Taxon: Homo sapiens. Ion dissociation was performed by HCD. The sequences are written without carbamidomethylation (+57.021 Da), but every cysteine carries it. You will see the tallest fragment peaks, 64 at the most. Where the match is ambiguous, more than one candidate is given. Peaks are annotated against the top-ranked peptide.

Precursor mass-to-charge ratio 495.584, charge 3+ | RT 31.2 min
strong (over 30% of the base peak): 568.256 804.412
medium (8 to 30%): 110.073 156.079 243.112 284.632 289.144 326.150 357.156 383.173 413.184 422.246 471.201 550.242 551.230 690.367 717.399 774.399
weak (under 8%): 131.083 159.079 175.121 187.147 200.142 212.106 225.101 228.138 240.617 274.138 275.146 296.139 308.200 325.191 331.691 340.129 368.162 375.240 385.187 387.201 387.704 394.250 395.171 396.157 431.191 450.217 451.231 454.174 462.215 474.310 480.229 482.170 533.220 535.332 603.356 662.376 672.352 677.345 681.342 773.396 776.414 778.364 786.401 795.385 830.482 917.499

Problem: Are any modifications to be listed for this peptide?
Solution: No, there is none to report.

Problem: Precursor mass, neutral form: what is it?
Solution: The value is 1483.730 Da, the product of (m/z − 1.00728) and 3.

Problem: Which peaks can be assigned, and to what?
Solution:
110.073: imm H
131.083: a2
156.079: y1
159.079: b2
200.142: int(LN-CO)
212.106: int(PN)
225.101: y2-H2O
228.138: int(LN)
240.617: b5^2
243.112: y2
284.632: y5^2
289.144: b6^2
296.139: b3
308.200: int(PPL)
325.191: int(PLN)
326.150: int(PNN)
340.129: y3-NH3
357.156: y3
383.173: b4
413.184: int(PNNS)
422.246: int(PPLN)
454.174: y4-NH3
462.215: b5-H2O
471.201: y4
480.229: b5
535.332: int(PPLNL)
550.242: y5-H2O
551.230: y5-NH3
568.256: y5
662.376: a7
672.352: b7-H2O
681.342: y6
690.367: b7
776.414: a8
778.364: y7-NH3
786.401: b8-H2O
795.385: y7
804.412: b8
917.499: b9

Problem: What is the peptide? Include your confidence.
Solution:
#1 ASHSPPLNLPNNSH: secure, 99%

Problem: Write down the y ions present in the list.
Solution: y1, y2, y3, y4, y5, y6 and y7.

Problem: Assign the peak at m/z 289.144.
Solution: For m/z 289.144, the assignment is b6^2: the first 6 residues (ASHSPP), charge 2+.